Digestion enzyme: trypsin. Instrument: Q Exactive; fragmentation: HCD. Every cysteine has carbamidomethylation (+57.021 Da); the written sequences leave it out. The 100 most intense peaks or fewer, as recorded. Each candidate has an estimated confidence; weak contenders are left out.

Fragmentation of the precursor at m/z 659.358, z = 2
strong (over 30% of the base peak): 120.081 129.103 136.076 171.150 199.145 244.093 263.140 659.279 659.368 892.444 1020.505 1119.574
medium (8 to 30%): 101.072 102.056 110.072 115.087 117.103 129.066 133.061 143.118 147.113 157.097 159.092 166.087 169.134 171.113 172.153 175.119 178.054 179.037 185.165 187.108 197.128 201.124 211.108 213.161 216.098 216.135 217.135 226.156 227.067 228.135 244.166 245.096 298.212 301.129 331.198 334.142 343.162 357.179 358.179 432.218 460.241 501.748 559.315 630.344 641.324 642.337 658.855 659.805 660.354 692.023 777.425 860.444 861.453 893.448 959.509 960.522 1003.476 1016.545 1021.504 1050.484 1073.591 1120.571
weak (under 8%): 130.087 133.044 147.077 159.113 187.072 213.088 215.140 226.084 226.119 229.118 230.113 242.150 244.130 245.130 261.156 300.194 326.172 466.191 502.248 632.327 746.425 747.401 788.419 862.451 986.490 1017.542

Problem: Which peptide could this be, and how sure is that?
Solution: VVVQDFAVESPK
Confidence: 99%
Next best: none in contention

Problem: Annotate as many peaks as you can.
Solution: y1 (147.113), y2 (244.166), y3 (331.198), y4 (460.241), y5 (559.315), y6 (630.344), y8 (892.444), y9 (1020.505), y10 (1119.574), b2 (199.145), b3 (298.212), y1-H2O (129.103), y1-NH3 (130.087), y2-H2O (226.156), y9-NH3 (1003.476), y9-H2O++ (501.748), a2 (171.150), int(DFA) (334.142), int(VQD) (343.162), Q immonium (101.072), E immonium (102.056), F immonium (120.081), a2 iso1 (172.153), y9-H2O++ iso1 (502.248), y8 iso1 (893.448), y9 iso1 (1021.504), y10 iso1 (1120.571)

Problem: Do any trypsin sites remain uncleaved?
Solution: None.

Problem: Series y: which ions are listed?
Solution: y1, y2, y3, y4, y5, y6, y8, y9 and y10.

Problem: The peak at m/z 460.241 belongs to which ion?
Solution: Ion y4 is the peak at m/z 460.241: the last 4 residues (ESPK), charge 1+.

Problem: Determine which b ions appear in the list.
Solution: b2 and b3.